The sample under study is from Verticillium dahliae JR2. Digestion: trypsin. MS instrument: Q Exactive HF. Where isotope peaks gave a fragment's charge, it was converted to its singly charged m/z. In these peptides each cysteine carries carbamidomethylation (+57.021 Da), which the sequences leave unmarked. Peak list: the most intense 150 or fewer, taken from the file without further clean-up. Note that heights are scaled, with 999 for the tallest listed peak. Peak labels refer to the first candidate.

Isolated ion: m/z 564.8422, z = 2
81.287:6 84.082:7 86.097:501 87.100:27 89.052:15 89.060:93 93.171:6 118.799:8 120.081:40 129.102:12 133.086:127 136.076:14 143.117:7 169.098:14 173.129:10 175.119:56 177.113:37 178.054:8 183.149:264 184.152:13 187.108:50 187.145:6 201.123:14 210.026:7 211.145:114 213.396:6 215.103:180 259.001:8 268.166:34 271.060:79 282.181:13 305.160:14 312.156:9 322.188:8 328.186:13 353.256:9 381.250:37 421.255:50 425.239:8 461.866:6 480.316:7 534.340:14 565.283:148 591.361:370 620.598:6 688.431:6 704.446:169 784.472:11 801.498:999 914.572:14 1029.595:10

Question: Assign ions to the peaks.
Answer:
* 175.119 = y1 +R
* 322.188 = y2 +F
* 421.255 = y3 +V
* 534.340 = y4 +I
* 591.361 = y5 +G
* 704.446 = y6 +I
* 801.498 = y7 +P
* 215.103 = b2 +VD
* 328.186 = b3 +I
* 425.239 = b4 +P
* 305.160 = y2-NH3
* 784.472 = y7-NH3
* 187.108 = a2
* 183.149 = internal IP-CO
* 211.145 = internal IP
* 268.166 = internal PIG
* 381.250 = internal IPIG
* 480.316 = internal PIGIV
* 86.097 = immonium L/I
* 120.081 = immonium F
* 87.100 = immonium L/I isotope
* 184.152 = internal IP-CO isotope

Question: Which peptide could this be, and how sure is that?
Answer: VDIPIGIVFR (prob. 0.99)

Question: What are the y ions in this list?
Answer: y1, y2, y3, y4, y5, y6 and y7.

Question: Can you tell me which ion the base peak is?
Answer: The peak at m/z 801.498 belongs to y7, i.e. the last 7 residues (PIGIVFR), charge 1+.

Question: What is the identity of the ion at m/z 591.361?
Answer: m/z 591.361 is labelled y5, which refers to the last 5 residues (GIVFR), charge 1+.

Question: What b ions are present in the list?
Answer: b2, b3 and b4.